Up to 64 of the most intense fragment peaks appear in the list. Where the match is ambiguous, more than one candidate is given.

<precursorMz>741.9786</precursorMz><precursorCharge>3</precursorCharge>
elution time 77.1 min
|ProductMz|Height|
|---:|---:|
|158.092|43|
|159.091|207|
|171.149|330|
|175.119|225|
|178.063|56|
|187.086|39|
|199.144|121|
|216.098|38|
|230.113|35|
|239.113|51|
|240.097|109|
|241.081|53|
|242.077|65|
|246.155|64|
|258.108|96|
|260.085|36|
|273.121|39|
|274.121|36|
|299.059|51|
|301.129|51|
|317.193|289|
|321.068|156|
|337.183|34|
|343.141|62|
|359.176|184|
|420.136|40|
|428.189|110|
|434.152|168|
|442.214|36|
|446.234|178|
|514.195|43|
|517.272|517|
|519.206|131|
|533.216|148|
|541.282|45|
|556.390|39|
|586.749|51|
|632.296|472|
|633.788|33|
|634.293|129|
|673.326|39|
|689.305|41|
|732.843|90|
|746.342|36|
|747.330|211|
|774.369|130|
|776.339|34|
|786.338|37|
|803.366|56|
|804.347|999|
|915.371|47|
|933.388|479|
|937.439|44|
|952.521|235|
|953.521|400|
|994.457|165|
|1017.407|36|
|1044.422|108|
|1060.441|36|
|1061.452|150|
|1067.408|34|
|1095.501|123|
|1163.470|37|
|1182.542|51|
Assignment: VVC(cam)C(cam)LGSDGSQQEGN(deam)DAEAAR (confidence 98%)
Modifications: carbamidomethylation on C3, carbamidomethylation on C4 and deamidation on N15 | Theoretical neutral mass: 2222.9168 Da | Matched intensity: 70% | Bonds covered: 15 of 20 | Neutral mass: 2222.914 Da | Residues whose order the peaks leave open: D8-Q11, N15-D16
Ions assigned:
175.12,y1
246.16,y2
317.19,y3
446.23,y4
517.27,y5
747.33,y7
804.35,y8
933.39,y9
1061.45,y10
199.14,b2
359.18,b3
519.21,b4
632.30,b5
689.31,b6
776.34,b7
1163.47,b11
158.09,y1-17
786.34,y8-18
915.37,y9-18
1044.42,y10-17
586.75,y11-17^2
1017.41,b10-18
171.15,a2
216.10,int(SQ)
230.11,int(QE-28)
240.10,int(QE-18)
242.08,int(GSD-18)
258.11,int(QE)
260.09,int(GSD)
273.12,int(GSQ)
274.12,int(C(cam)L)
321.07,int(C(cam)C(cam))
420.14,int(VC(cam)C(cam))
434.15,int(C(cam)C(cam)L)
533.22,int(VC(cam)C(cam)L)

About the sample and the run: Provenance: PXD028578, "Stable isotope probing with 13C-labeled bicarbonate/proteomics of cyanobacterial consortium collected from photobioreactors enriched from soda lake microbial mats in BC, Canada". Experimental condition: organism: cyanobacterial consortium (Candidatus Phormidium alkaliphilum with heterotrophic bacteria); material: cell pellet; treatment: 13C-bicarbonate (2% 13C); setting: stirred photobioreactor, 16:8 h light:dark. Proteolytic enzyme: trypsin. Fragmentation by HCD; spectra measured on Q Exactive.